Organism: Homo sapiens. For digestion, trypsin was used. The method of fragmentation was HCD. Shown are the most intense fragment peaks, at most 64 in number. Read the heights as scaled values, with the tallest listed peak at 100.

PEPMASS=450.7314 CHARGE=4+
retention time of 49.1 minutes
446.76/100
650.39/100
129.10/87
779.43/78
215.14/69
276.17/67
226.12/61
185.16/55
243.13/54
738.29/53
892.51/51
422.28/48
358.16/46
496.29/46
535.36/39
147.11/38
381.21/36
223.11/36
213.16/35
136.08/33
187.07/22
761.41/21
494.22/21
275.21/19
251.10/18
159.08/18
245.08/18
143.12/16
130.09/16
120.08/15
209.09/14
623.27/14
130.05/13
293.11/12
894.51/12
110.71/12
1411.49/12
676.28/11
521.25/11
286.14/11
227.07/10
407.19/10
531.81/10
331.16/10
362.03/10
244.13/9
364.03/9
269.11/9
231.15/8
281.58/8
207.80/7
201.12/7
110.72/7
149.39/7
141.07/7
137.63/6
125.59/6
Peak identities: 147.11 [y1], 275.21 [y2], 422.28 [y3], 535.36 [y4], 650.39 [y5], 779.43 [y6], 892.51 [y7], 446.76 [y7²⁺], 496.29 [y8²⁺], 531.81 [y9²⁺], 244.13 [b2], 331.16 [b3], 494.22 [b4], 623.27 [b5], 738.29 [b6], 129.10 [y1-H2O], 130.09 [y1-NH3], 761.41 [y6-H2O], 381.21 [y6-H2O²⁺], 226.12 [b2-H2O], 159.08 [internal-DA-CO], 185.16 [internal-VL-CO], 187.07 [internal-DA], 213.16 [internal-VL], 215.14 [internal-LE-CO], 223.11 [internal-SY-CO], 243.13 [internal-LE], 245.08 [internal-Q[+0.9840]D], 251.10 [internal-SY], 276.17 [internal-FK], 286.14 [internal-DAV], 293.11 [internal-YQ[+0.9840]], 358.16 [internal-LED], 120.08 [immonium F], 136.08 [immonium Y]
Interpretation: DKSYQ[+0.9840]DAVLEDIFKK (almost certain, 99%)
Molecular formula: C81H126N18O28 | Calculated mass: 1798.8989 Da | Error: -1.3 ppm | Protein: Peptidyl-prolyl cis-trans isomerase FKBP7 (FKBP7, Q9Y680) | Position in protein: 186-200 | Protein's organism: Homo sapiens | Precursor neutral mass: 1798.896 Da